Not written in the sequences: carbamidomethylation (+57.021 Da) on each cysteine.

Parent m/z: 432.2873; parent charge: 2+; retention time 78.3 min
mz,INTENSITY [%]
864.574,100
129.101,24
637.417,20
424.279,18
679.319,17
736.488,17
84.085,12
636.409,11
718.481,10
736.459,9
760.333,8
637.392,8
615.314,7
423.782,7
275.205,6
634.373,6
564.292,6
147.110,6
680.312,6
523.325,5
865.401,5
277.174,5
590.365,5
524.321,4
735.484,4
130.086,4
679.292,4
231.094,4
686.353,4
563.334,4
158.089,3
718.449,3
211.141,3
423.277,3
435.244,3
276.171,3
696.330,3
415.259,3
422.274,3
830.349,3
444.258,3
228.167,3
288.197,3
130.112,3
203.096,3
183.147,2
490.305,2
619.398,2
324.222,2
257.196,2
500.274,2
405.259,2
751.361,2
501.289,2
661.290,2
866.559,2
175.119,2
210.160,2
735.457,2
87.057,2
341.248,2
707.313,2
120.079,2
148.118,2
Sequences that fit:
* KVITFKK [99%]
Chemical formula: C42H74N10O9 | Error: -4.6 ppm | Intensity explained: 22% | Backbone bonds with an ion: 6 of 6 | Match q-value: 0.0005 | From protein: Large ribosomal subunit protein bL21 (rplU, P56046) | Taxon: Helicobacter pylori | Order not fixed by the main ion series: none
Labelled peaks: 129.101 [y1-H2O]; 636.409 [y5]; 423.782 [p-NH3^2]; 275.205 [y2]; 147.110 [y1]; 523.325 [y4]; 735.484 [y6]; 130.086 [y1-NH3]; 718.449 [y6-NH3]; 211.141 [b2-NH3]; 423.277 [p-H2O^2]; 422.274 [y3]; 228.167 [b2]; 324.222 [b3-NH3]; 257.196 [y2-H2O]; 210.160 [b2-H2O]; 341.248 [b3]; 120.079 [imm(F)]

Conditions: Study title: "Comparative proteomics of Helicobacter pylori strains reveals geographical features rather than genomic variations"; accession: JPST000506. Recorded for this sample: organism: Helicobacter pylori. For digestion, trypsin was used.